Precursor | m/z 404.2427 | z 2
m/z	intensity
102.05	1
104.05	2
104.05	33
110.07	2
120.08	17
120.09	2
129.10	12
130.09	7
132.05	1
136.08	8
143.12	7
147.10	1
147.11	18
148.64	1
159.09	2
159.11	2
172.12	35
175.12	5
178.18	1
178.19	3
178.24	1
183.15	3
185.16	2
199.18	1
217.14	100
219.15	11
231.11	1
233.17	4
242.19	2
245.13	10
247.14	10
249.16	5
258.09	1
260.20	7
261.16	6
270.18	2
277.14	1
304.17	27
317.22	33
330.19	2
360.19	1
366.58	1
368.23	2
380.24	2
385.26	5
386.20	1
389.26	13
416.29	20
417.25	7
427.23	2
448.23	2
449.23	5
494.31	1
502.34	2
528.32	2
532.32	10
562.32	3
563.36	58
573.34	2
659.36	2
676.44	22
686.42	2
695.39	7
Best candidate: MIFVGIK
Confidence in the match: 99%
Calculated mass: 806.4724 Da
Error: -2.0 ppm
Explained intensity: 72%
Cleavages seen: 6 of 6
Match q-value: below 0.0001
From protein: Cytochrome c (CYCS, P99999)
Residues: 81-87
Protein's organism: Homo sapiens
Stretches of unproven order: none
Peak labels:
102.05	1	?
104.05	2	?
104.05	33	imm M
110.07	2	?
120.08	17	imm F
120.09	2	?
129.10	12	y1-H2O
130.09	7	y1-NH3
132.05	1	?
136.08	8	?
143.12	7	?
147.10	1	?
147.11	18	y1
148.64	1	?
159.09	2	?
159.11	2	?
172.12	35	?
175.12	5	?
178.18	1	?
178.19	3	?
178.24	1	?
183.15	3	?
185.16	2	?
199.18	1	?
217.14	100	a2
219.15	11	internal FV-CO
231.11	1	?
233.17	4	internal IF-CO
242.19	2	y2-H2O
245.13	10	b2
247.14	10	internal FV
249.16	5	?
258.09	1	?
260.20	7	y2
261.16	6	internal IF
270.18	2	internal VGI
277.14	1	?
304.17	27	internal FVG
317.22	33	y3
330.19	2	?
360.19	1	?
366.58	1	?
368.23	2	?
380.24	2	?
385.26	5	?
386.20	1	?
389.26	13	?
416.29	20	y4
417.25	7	internal IFVG
427.23	2	?
448.23	2	?
449.23	5	?
494.31	1	?
502.34	2	?
528.32	2	?
532.32	10	?
562.32	3	?
563.36	58	y5
573.34	2	?
659.36	2	?
676.44	22	y6
686.42	2	?
695.39	7	?

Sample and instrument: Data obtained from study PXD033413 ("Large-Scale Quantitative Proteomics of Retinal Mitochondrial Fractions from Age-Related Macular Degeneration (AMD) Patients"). The sample derives from Homo sapiens. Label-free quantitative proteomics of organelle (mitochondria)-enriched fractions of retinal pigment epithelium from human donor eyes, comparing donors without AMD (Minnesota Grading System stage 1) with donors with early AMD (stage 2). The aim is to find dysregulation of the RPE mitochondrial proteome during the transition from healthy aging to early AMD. Conditions of this sample: material: retinal pigment epithelium, organelle-enriched fraction; clinical group: no AMD (Minnesota Grading System stage 1). Proteins were cut into peptides with trypsin. The measurements were made on Orbitrap Fusion Lumos.